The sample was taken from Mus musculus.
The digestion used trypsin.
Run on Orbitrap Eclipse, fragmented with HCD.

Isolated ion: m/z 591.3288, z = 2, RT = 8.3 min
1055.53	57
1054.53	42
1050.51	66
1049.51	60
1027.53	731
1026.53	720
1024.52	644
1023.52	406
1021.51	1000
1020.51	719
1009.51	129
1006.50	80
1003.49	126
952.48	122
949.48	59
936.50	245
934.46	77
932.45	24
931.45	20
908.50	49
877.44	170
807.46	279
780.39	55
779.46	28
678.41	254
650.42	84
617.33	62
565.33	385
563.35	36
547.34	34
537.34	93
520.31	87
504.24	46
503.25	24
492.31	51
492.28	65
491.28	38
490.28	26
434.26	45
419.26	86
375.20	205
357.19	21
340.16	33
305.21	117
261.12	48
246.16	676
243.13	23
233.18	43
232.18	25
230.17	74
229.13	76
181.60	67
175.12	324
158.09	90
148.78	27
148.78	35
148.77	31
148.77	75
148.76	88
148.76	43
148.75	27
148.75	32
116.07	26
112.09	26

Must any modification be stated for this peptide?
Yes. To report: a TMTpro tag on the N-terminus.

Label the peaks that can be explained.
{"112.09": "imm. R-NH3", "158.09": "y1-NH3", "175.12": "y1", "229.13": "y2-NH3", "246.16": "y2", "305.21": "whole tag", "357.19": "y3-H2O", "375.20": "y3", "504.24": "y4", "537.34": "a2", "565.33": "b2", "617.33": "y5", "650.42": "a3", "678.41": "b3", "779.46": "a4", "780.39": "y6", "807.46": "b4", "908.50": "a5", "936.50": "b5"}

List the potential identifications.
{"(tmtpro)-PYIEEAR": "99%"}